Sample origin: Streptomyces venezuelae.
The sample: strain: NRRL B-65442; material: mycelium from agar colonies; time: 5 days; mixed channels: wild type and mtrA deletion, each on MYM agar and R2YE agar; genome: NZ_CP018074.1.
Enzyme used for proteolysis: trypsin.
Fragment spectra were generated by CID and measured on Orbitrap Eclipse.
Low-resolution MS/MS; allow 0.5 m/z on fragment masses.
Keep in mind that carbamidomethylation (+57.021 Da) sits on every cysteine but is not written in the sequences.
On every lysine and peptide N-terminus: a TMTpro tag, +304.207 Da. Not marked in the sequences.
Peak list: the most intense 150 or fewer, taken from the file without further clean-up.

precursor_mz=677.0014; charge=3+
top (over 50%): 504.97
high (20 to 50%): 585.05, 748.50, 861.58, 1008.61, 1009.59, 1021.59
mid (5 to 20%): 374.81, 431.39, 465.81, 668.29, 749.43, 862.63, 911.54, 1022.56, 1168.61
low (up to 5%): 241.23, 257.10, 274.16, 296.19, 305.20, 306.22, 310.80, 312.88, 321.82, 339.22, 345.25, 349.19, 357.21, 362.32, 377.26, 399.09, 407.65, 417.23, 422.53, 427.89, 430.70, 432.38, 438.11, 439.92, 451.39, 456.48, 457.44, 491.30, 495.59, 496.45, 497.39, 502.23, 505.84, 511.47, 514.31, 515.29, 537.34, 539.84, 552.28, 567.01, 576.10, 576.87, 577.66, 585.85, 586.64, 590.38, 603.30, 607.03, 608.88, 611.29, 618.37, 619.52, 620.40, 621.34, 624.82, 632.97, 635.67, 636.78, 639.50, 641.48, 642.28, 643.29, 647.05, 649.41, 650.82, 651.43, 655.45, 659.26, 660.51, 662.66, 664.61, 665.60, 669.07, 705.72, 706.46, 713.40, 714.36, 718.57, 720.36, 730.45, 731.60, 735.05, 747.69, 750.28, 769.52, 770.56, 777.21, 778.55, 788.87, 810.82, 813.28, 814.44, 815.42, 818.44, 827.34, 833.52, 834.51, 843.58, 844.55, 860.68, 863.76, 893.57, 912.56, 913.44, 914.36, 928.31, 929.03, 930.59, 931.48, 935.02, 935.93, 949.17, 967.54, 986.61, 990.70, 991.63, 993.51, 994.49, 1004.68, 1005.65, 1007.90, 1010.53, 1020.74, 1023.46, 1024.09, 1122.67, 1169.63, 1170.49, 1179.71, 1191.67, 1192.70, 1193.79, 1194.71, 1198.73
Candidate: GEEGAICPPTAQHAMR
Confidence in the match: 99%
Modifications: only the fixed ones
Molecular formula: C78[13C]7H138N24[15N]2O27S2
Precursor mass error: -0.9 ppm
Explained intensity: 78%
Source protein: NADH-quinone oxidoreductase subunit E (DEJ46_37105, A0A5P2B6S2)
Location: 314-329
Organism: Streptomyces venezuelae
Order taken from the database: G1-E2, G4-A5, P9-Q12, H13-M15
Fragment annotation: y4 (514.31); y8 (911.54); y8^2 (456.48); y9 (1008.61); y9^2 (504.97); y10 (1168.61); y10^2 (585.05); y11^2 (641.48); b2 (491.30); b3 (620.40); b5 (748.50); b5^2 (374.81); b6 (861.58); b6^2 (431.39); b7 (1021.59); b15^2 (928.31); y12-H2O^2 or y12-NH3^2 (668.29); y4+i (515.29); b3+i (621.34); b5+i (749.43); y8+i (912.56); y9+i (1009.59); b7+i (1022.56); y10+i (1169.63)